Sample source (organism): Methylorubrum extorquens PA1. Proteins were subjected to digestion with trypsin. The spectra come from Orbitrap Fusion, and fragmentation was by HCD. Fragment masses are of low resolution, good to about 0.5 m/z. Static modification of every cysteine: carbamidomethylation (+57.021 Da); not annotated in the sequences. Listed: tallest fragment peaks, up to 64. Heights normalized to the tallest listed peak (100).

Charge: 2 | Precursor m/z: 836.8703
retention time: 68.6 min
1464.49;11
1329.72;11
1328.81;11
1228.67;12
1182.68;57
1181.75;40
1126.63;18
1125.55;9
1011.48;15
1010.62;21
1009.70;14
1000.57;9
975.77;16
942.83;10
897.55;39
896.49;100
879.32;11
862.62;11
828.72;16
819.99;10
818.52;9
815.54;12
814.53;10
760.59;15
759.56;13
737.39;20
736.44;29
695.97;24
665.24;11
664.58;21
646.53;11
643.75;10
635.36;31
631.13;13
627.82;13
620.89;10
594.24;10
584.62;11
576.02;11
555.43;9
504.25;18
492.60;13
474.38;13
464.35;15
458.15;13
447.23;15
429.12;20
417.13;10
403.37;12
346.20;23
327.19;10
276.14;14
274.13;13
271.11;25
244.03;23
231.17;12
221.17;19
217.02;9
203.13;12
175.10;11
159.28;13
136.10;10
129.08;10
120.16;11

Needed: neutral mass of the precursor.
M = (m/z − 1.00728) × 2 = 1671.726 Da.

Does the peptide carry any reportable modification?
No modification to report.

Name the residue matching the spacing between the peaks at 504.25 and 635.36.
Between the peaks lies a gap of 131.11, matching methionine (M), for which the residue mass is 131.04.

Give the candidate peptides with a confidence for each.
1. GADTFGDLCTMTEVR, secure

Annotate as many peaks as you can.
896.49 = y7, 1181.75 = y10, 897.55 = y7 13C, 635.36 = y5, 736.44 = y6, 244.03 = b3, 504.25 = y4, 464.35 = a5, 1009.70 = y8, 274.13 = y2, 474.38 = b5-H2O, 403.37 = y3, 1328.81 = y11, 1329.72 = y11 13C, 120.16 = immonium F, 175.10 = y1, 129.08 = b2, 327.19 = b4-H2O

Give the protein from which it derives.
Glutathione S-transferase N-terminal domain-containing protein (KEC54_27835, A0AAX3WF85), residues 132 to 146 (other genes whose proteins hold it: 2).

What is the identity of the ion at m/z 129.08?
m/z 129.08 is b2: the first 2 residues (GA), charge 1+.